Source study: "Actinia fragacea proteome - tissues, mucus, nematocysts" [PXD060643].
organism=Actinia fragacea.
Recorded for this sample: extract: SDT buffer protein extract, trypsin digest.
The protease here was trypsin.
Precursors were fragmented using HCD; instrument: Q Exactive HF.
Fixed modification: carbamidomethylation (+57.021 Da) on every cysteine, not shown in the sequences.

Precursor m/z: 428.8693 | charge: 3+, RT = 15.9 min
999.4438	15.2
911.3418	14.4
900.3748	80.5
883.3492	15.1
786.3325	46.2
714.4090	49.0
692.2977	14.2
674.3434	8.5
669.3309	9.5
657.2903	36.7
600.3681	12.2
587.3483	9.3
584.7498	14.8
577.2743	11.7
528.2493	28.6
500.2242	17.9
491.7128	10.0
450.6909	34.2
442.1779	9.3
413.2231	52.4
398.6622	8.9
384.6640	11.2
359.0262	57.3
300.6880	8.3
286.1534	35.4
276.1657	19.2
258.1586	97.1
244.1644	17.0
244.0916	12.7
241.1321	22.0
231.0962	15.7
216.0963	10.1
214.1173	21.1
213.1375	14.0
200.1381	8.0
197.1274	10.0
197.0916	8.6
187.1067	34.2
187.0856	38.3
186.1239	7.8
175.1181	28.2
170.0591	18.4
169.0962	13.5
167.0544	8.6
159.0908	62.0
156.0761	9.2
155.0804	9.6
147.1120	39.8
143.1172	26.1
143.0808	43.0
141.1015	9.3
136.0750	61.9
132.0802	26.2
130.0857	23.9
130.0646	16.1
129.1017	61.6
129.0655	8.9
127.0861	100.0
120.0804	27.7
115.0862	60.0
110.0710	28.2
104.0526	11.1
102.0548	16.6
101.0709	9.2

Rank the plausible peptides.
VWVNEEDHTR (secure)

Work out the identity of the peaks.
{"immonium E": 102.0548, "immonium H": 110.0710, "immonium W": 159.0908, "y1": 175.1181, "a2": 258.1586, "y2": 276.1657, "b2": 286.1534, "y6-H2O++": 384.6640, "y3": 413.2231, "y7-NH3++": 442.1779, "y7++": 450.6909, "y8-NH3++": 491.7128, "y8++": 500.2242, "y4": 528.2493, "y9-NH3++": 584.7498, "y5": 657.2903, "y6": 786.3325, "y7-NH3": 883.3492, "y7": 900.3748, "y8": 999.4438}

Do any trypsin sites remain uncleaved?
No.